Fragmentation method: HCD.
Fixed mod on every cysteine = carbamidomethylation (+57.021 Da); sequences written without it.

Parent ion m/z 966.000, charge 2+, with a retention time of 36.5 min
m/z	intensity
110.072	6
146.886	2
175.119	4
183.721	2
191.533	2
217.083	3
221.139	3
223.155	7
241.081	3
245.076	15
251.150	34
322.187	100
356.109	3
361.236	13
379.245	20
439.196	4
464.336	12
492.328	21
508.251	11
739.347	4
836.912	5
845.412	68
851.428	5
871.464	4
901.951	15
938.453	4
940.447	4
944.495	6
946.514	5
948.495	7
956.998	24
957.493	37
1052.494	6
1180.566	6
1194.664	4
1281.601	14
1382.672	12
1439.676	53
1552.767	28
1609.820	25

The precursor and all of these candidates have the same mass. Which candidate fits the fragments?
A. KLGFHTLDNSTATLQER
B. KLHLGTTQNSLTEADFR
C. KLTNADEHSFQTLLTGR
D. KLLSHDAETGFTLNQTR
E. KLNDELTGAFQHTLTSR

B fits best. Matches among the b and y ions: 3 for A, 16 for B, 3 for C, 3 for D and 4 for E.

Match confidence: 99%
Peak identities:
175.12 y1
322.19 y2
508.25 y4
851.43 y7
938.45 y8
1052.49 y9
1180.57 y10
1281.60 y11
1382.67 y12
1439.68 y13
1552.77 y14
845.41 y15^2
901.95 y16^2
379.25 b3
492.33 b4
1609.82 b15
836.91 y15-NH3^2
361.24 b3-H2O
464.34 a4
957.00 prec-H2O^2
957.49 prec-NH3^2
223.16 internal LH-CO
251.15 internal LH
110.07 Imm-H